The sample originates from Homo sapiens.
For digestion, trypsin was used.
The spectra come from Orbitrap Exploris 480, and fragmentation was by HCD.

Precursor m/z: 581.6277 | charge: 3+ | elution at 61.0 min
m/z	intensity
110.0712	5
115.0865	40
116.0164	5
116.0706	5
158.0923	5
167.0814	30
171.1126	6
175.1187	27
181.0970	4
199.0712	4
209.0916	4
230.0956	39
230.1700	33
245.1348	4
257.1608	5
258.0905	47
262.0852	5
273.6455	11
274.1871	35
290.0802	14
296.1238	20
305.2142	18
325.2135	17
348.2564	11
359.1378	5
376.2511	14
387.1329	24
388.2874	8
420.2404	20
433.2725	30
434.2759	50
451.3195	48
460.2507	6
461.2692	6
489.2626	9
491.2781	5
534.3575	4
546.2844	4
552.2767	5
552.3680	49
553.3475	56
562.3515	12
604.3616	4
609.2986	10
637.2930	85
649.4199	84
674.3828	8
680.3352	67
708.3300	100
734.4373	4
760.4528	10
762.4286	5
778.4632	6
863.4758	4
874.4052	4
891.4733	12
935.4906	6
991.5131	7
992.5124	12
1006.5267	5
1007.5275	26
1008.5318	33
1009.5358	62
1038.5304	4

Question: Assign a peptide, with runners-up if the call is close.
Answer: [TMTpro]-DC[Carbamidomethyl]GAPC[Carbamidomethyl]EPTK[TMTpro] (confident, 99%)

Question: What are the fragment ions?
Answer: whole tag 305.21, y3^2+ 325.21, internal-PC[Carbamidomethyl]E 387.13, b1 420.24, y1 451.32, y2-H2O 534.36, a2 552.28, y2 552.37, a3 609.30, b3 637.29, y3 649.42, a4 680.34, b4 708.33, y4-H2O 760.45, y4 778.46

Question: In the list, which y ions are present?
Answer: y1, y2, y3 and y4.

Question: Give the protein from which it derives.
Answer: Frizzled-1 (FZD1, Q9UP38), residues 295 to 304.